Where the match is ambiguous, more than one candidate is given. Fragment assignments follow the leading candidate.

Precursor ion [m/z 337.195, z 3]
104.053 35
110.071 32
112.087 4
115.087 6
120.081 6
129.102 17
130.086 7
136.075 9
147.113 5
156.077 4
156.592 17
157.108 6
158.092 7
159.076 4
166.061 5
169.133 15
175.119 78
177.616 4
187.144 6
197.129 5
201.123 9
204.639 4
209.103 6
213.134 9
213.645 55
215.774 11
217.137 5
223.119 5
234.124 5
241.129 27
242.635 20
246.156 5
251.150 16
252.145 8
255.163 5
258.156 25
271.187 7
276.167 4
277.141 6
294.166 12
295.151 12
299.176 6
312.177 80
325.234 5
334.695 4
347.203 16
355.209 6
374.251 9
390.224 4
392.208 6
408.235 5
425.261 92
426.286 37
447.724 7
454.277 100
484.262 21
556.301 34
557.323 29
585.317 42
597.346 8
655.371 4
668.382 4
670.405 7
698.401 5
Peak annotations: 454.28 b4; 425.26 y3; 312.18 y2; 175.12 y1; 585.32 b5; 104.05 Imm-M; 556.30 y4; 110.07 Imm-H; 557.32 a5; 241.13 b2-NH3; 258.16 b2; 156.59 y2++; 251.15 internal LH; 169.13 internal PV-CO; 295.15 y2-NH3; 294.17 y2-H2O; 213.13 y3++; 158.09 y1-NH3; 670.41 a6; 355.21 b3; 157.11 y1-H2O; 408.24 y3-NH3; 698.40 b6; 197.13 internal PV; 112.09 Imm-R-NH3; 655.37 y5
Ranked matches:
1) SR[+14.0157]PVMLHR [tentative, 45%]
2) SR[+14.0157]PVMIHR [tentative, 45%]

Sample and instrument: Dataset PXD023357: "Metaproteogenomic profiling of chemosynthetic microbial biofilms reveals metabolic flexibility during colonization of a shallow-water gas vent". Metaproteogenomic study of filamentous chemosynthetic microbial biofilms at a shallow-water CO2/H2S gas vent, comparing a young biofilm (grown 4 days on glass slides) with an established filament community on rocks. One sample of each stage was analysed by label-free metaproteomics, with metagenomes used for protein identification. Recorded for this sample: organism: microbial mat metagenome (Epsilon- and Gammaproteobacteria); material: filamentous microbial biofilm; setting: shallow-water marine gas vent, about 3 m depth; extract: total protein, Laemmli buffer and urea, in-gel trypsin digest; method: label-free nanoLC-MS/MS, C18, Q Exactive HF, data-dependent acquisition. The digestion used trypsin.